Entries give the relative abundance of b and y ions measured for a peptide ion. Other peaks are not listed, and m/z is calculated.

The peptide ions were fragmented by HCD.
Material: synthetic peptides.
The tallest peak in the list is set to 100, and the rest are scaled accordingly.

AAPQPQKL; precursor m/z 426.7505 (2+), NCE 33
485.308 / 100 <y4>
355.713 / 51 <y6(2+)>
260.197 / 35 <y2>
143.081 / 17 <b2>
710.420 / 15 <y6>
132.102 / 10 <y1>
240.134 / 7 <b3>
388.255 / 4 <y3>
613.367 / 3 <y5>

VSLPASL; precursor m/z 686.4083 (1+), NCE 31
387.224 / 100 <y4>
219.134 / 15 <y2>
500.308 / 10 <y5>
290.171 / 6 <y3>
187.108 / 4 <b2>
132.102 / 2 <y1>
397.245 / 2 <b4>
300.192 / 1 <b3>

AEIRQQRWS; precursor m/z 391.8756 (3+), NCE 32
487.270 / 100 <y7(2+)>
551.791 / 62 <y8(2+)>
704.347 / 19 <y5>
430.728 / 13 <y6(2+)>
201.087 / 10 <b2>
448.230 / 8 <y3>
576.289 / 7 <y4>
106.050 / 4 <y1>

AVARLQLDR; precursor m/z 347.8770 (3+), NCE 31
436.259 / 100 <y7(2+)>
175.119 / 34 <y1>
485.793 / 24 <y8(2+)>
644.373 / 15 <y5>
171.113 / 7 <b2>
403.230 / 6 <y3>
531.289 / 6 <y4>
290.146 / 4 <y2>
400.741 / 4 <y6(2+)>
242.150 / 3 <b3>

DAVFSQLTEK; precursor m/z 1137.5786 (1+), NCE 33
286.140 / 100 <b3>
490.287 / 56 <y4>
377.203 / 48 <y3>
433.208 / 46 <b4>
705.378 / 45 <y6>
852.446 / 31 <y7>
520.240 / 27 <b5>
187.071 / 24 <b2>
761.383 / 24 <b7>
648.299 / 22 <b6>
618.346 / 21 <y5>
276.155 / 12 <y2>
147.113 / 11 <y1>
862.430 / 8 <b8>
951.515 / 8 <y8>
1022.552 / 7 <y9>
991.473 / 1 <b9>

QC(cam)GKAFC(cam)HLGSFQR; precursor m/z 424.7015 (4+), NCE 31
594.299 / 100 <y5>
707.383 / 30 <y6>
303.178 / 29 <y2>
537.278 / 24 <y4>
175.119 / 20 <y1>
611.793 / 20 <y10(2+)>
450.246 / 15 <y3>
576.274 / 15 <y9(2+)>
502.740 / 14 <y8(2+)>
422.725 / 12 <y7(2+)>
844.442 / 9 <y7>
469.903 / 7 <y12(3+)>
523.247 / 4 <y13(3+)>
225.627 / 3 <y3(2+)>
289.096 / 2 <b2>
692.318 / 2 <b6>
704.351 / 2 <y12(2+)>
1004.473 / 2 <y8>
346.118 / 1 <b3>
354.195 / 1 <y6(2+)>
384.519 / 1 <y9(3+)>
675.840 / 1 <y11(2+)>

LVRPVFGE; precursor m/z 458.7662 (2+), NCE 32
565.382 / 100 <b5>
205.082 / 68 <y2>
704.373 / 67 <y6>
712.450 / 64 <b6>
148.060 / 63 <y1>
769.472 / 47 <b7>
369.261 / 45 <b3>
803.441 / 28 <y7>
352.150 / 15 <y3>
213.160 / 7 <b2>
466.314 / 5 <b4>
548.271 / 5 <y5>
356.729 / 3 <b6(2+)>
385.240 / 2 <b7(2+)>

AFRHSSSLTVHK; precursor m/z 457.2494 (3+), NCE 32
284.172 / 100 <y2>
484.288 / 87 <y4>
512.273 / 84 <b4>
147.113 / 68 <y1>
300.156 / 61 <b5(2+)>
256.640 / 53 <b4(2+)>
387.188 / 50 <b7(2+)>
375.214 / 47 <b3>
684.404 / 47 <y6>
494.254 / 40 <b9(2+)>
429.738 / 36 <y8(2+)>
343.672 / 31 <b6(2+)>
597.372 / 30 <y5>
1086.569 / 30 <b10>
773.369 / 28 <b7>
443.730 / 27 <b8(2+)>
383.240 / 26 <y3>
771.436 / 26 <y7>
649.852 / 21 <y11(2+)>
987.501 / 21 <b9>
576.318 / 17 <y10(2+)>
599.305 / 16 <b5>
612.318 / 12 <b11(2+)>
686.337 / 11 <b6>
886.453 / 11 <b8>
299.190 / 7 <y5(2+)>
543.788 / 7 <b10(2+)>
219.113 / 6 <b2>
342.706 / 6 <y6(2+)>
386.222 / 4 <y7(2+)>
498.267 / 4 <y9(2+)>
192.124 / 3 <y3(2+)>

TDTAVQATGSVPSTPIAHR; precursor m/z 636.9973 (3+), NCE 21
711.378 / 100 <y14(2+)>
878.484 / 62 <y8>
439.746 / 56 <y8(2+)>
760.913 / 56 <y15(2+)>
647.349 / 44 <y13(2+)>
846.955 / 44 <y17(2+)>
611.831 / 38 <y12(2+)>
217.082 / 31 <b2>
488.235 / 31 <b5>
389.167 / 25 <b4>
796.431 / 25 <y16(2+)>
561.307 / 19 <y11(2+)>
593.352 / 19 <y5>
318.130 / 12 <b3>
616.294 / 12 <b6>
687.331 / 12 <b7>
297.180 / 6 <y5(2+)>
932.432 / 6 <b10>

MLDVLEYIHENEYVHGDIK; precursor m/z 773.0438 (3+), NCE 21
1037.000 / 100 <y17(2+)>
929.952 / 55 <y15(2+)>
245.132 / 40 <b2>
873.410 / 35 <y14(2+)>
260.197 / 30 <y2>
360.159 / 30 <b3>
1029.467 / 30 <b17(2+)>
459.227 / 20 <b4>
979.486 / 20 <y16(2+)>
1093.542 / 20 <y18(2+)>
808.889 / 15 <y13(2+)>
670.815 / 10 <y11(2+)>
432.245 / 5 <y4>
572.311 / 5 <b5>
727.357 / 5 <y12(2+)>

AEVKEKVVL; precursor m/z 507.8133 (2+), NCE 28
201.087 / 100 <b2>
442.266 / 91 <b8(2+)>
407.773 / 76 <y7(2+)>
784.456 / 67 <b7>
231.170 / 59 <y2>
715.471 / 40 <y6>
814.540 / 30 <y7>
392.732 / 26 <b7(2+)>
685.388 / 25 <b6>
587.376 / 23 <y5>
132.102 / 22 <y1>
883.525 / 16 <b8>
300.155 / 13 <b3>
557.293 / 13 <b5>
472.295 / 12 <y8(2+)>
358.239 / 7 <y6(2+)>
458.334 / 7 <y4>
330.239 / 2 <y3>
343.198 / 2 <b6(2+)>
943.582 / 2 <y8>

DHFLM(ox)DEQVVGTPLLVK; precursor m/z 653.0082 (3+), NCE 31
727.471 / 100 <y7>
826.540 / 78 <y8>
1032.409 / 57 <b8>
569.402 / 42 <y5>
660.281 / 40 <b5>
775.308 / 34 <b6>
904.351 / 32 <b7>
513.246 / 30 <b4>
400.162 / 29 <b3>
452.679 / 28 <b7(2+)>
925.608 / 20 <y9>
253.093 / 19 <b2>
1131.478 / 18 <b9>
516.708 / 16 <b8(2+)>
670.450 / 13 <y6>
359.265 / 11 <y3>
246.181 / 10 <y2>
388.158 / 10 <b6(2+)>
566.242 / 10 <b9(2+)>
147.113 / 9 <y1>
330.644 / 8 <b5(2+)>
285.205 / 3 <y5(2+)>
1053.667 / 3 <y10>
335.729 / 2 <y6(2+)>
413.773 / 2 <y8(2+)>
472.349 / 2 <y4>

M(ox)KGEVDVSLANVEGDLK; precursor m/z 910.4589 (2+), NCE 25
1045.552 / 100 <y10>
1259.630 / 93 <b12>
561.270 / 91 <b5>
260.197 / 74 <y2>
775.365 / 74 <b7>
276.138 / 61 <b2>
1144.621 / 60 <y11>
676.297 / 55 <b6>
845.436 / 53 <y8>
1544.780 / 43 <y15>
1046.519 / 40 <b10>
432.245 / 39 <y4>
1358.716 / 38 <y13>
462.202 / 31 <b4>
975.482 / 30 <b9>
1560.721 / 25 <b15>
774.399 / 22 <y7>
837.406 / 20 <b16(2+)>
862.398 / 19 <b8>
958.520 / 13 <y9>
147.113 / 11 <y1>
836.941 / 11 <y16(2+)>
333.159 / 8 <b3>
1160.562 / 8 <b11>